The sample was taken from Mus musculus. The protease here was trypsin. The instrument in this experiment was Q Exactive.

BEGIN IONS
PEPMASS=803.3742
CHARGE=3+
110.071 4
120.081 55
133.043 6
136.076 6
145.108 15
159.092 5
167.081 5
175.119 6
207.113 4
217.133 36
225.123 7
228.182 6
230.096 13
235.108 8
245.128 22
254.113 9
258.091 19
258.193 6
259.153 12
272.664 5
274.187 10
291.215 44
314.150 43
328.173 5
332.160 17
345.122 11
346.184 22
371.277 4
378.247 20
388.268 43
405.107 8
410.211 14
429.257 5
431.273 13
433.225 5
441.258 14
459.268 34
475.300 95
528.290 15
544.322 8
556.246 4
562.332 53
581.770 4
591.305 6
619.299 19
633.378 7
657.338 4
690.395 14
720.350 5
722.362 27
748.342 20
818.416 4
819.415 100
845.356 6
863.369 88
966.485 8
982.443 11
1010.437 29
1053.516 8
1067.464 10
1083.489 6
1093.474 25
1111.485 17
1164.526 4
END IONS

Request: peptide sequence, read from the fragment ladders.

The precursor appears at m/z 803.3742 with charge 3+; its neutral mass is 2407.101 Da.

y ions, from the C-terminus, starting at water plus a proton (19.018):
y1 291.215: +272.197 = K(+144.10)
y2 378.247: +87.032 = S
y3 475.300: +97.053 = P
y4 562.332: +87.032 = S
y5 722.362: +160.030 = C(+57.02)
y6 819.415: +97.053 = P
y7 966.485: +147.070 = F
y8 1053.516: +87.031 = S
Mass difference, last y ion to MH+: 1354.59 = a gap of unknown composition

b ladder as read from the N-terminus, with a proton (1.007) as the base:
b1 259.153: +258.146 = N with the terminal +144.10
b2 346.184: +87.031 = S
b3 459.268: +113.084 = L/I
b4 619.299: +160.031 = C(+57.02)
b5 748.342: +129.043 = E
b6 863.369: +115.027 = D
b7 1010.437: +147.068 = F
b8 1111.485: +101.048 = T

From b 1111.485, y 1053.516 and the neutral mass: 244.11 = possibly F + P, or L/I + M (order not shown)

The steps fix [+144.1021]-NSLC[+57.0215]EDFT(244.11 Da)SFPC[+57.0215]SPSK[+144.1021], where a mass stands for residues that they leave open. Any L could be I.

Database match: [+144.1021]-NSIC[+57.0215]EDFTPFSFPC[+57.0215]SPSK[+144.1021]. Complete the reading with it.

PF weighs 244.121, for the gap of 244.11.
Its calculated mass is 2407.107 Da, and the precursor gives 2407.101.

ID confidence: 0.99
Peak identities: y1 +K[+144.1021] 291.215, y2 +S 378.247, y3 +P 475.300, y4 +S 562.332, y5 +C[+57.0215] 722.362, y6 +P 819.415, y6 2+ 410.211, y7 +F 966.485, y8 +S 1053.516, b1 +[+144.1021]-N 259.153, b2 +S 346.184, b3 +I 459.268, b4 +C[+57.0215] 619.299, b5 +E 748.342, b6 +D 863.369, b7 +F 1010.437, b8 +T 1111.485, y1-NH3 274.187, y4-H2O 544.322, y4-H2O 2+ 272.664, b2-H2O 328.173, b3-H2O 441.258, b6-H2O 845.356, b8-H2O 1093.474, a3 431.273, a4 591.305, a5 720.350, a7 982.443, a8 1083.489, int. FS-CO 207.113, int. PF-CO 217.133, int. PC[+57.0215]-CO 230.096, int. FS 235.108, int. PF 245.128, int. PC[+57.0215] 258.091, int. PFS-H2O 314.150, int. PFS 332.160, int. PC[+57.0215]S 345.122, int. C[+57.0215]ED 405.107, imm. F 120.081, imm. C(cam) 133.043, whole tag 145.108